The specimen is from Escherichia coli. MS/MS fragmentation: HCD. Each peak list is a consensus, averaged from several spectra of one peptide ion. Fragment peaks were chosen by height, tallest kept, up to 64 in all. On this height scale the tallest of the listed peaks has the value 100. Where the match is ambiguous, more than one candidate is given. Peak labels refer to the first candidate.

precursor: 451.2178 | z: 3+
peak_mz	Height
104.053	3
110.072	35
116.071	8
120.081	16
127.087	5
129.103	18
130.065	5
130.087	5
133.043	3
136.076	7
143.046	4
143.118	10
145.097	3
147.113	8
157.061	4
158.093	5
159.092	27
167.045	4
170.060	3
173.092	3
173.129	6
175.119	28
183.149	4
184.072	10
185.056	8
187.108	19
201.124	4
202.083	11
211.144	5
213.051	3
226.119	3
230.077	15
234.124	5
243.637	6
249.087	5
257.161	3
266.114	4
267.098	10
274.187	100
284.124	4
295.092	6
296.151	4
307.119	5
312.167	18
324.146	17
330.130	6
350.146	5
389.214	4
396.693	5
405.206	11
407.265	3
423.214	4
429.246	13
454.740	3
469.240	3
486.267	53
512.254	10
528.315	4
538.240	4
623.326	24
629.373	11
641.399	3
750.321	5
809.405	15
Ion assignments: {"110.07": "imm(H)", "158.09": "y1-NH3", "159.09": "imm(W)", "175.12": "y1", "202.08": "a2", "213.05": "b2-NH3", "230.08": "b2", "243.64": "y4²⁺", "257.16": "y2-NH3", "274.19": "y2", "296.15": "int WH-CO", "312.17": "y5²⁺", "324.15": "int WH", "330.13": "int DVD", "350.15": "int HPD", "389.21": "y3", "396.69": "y6-NH3²⁺", "405.21": "y6²⁺", "423.21": "int VWH", "454.74": "y7²⁺", "469.24": "y4-NH3", "486.27": "y4", "512.25": "y8²⁺", "538.24": "int DVWH", "623.33": "y5", "809.41": "y6"}
Peptide candidates:
1. NDVDVWHPDVR (very high, 99%)
Monoisotopic mass: 1350.6317 Da | Cleavages seen: 9 of 10 | Stretches of unproven order: N1-D2